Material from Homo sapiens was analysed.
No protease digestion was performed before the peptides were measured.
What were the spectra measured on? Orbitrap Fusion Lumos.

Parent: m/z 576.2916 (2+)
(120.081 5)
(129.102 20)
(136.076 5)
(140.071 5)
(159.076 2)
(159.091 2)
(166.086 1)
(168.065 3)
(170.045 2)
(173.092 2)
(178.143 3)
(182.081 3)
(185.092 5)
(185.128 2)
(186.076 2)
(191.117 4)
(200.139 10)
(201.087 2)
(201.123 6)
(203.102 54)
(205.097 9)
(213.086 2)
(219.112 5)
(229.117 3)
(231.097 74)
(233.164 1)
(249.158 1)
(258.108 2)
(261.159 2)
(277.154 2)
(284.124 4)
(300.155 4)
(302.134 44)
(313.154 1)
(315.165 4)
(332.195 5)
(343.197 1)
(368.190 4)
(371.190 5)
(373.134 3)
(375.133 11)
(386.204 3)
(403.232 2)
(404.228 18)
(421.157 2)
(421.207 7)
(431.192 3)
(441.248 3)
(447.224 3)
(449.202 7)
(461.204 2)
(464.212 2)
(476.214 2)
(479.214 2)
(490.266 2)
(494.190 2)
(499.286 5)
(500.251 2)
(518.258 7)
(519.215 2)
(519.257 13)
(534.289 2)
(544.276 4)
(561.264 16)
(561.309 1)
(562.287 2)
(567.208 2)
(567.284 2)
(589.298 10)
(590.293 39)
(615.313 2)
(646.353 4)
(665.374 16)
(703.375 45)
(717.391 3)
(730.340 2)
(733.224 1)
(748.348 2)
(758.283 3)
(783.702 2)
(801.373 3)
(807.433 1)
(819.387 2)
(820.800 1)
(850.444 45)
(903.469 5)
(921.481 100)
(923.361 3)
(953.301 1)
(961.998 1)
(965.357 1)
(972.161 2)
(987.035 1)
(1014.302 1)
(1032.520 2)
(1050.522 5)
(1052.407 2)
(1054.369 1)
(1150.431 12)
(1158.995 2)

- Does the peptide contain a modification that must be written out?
  None to report.

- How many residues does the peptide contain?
  It contains 10 residues.

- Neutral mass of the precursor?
  Computed: 1150.569 Da. Method: (m/z − 1.00728) × 2.

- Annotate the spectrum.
  205.097  y1 +W
404.228  y3 +AK
519.257  y4 +D
590.293  y5 +A
703.375  y6 +L
850.444  y7 +F
921.481  y8 +A
1050.522  y9 +E
231.097  b2 +TE
302.134  b3 +A
449.202  b4 +F
562.287  b5 +L
748.348  b7 +AD
819.387  b8 +A
903.469  y8-H2O
1032.520  y9-H2O
213.086  b2-H2O
284.124  b3-H2O
431.192  b4-H2O
544.276  b5-H2O
615.313  b6-H2O
730.340  b7-H2O
801.373  b8-H2O
203.102  a2
421.207  a4
534.289  a5
567.284  prec-H2O 2+
173.092  EA-CO internal
185.128  LA internal
191.117  AF-CO internal
200.139  AK internal
201.087  EA internal
219.112  AF internal
233.164  FL-CO internal
258.108  ADA internal
261.159  FL internal
300.155  LAD internal
315.165  DAK internal
332.195  AFL internal
371.190  LADA internal
386.204  ADAK internal
403.232  AFLA internal
447.224  FLAD internal
120.081  imm. F
159.091  imm. W

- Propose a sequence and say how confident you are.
  TEAFLADAKW (secure)

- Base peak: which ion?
  m/z 921.481 represents y8, namely the last 8 residues (AFLADAKW), charge 1+.

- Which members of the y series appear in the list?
  y1, y3, y4, y5, y6, y7, y8 and y9.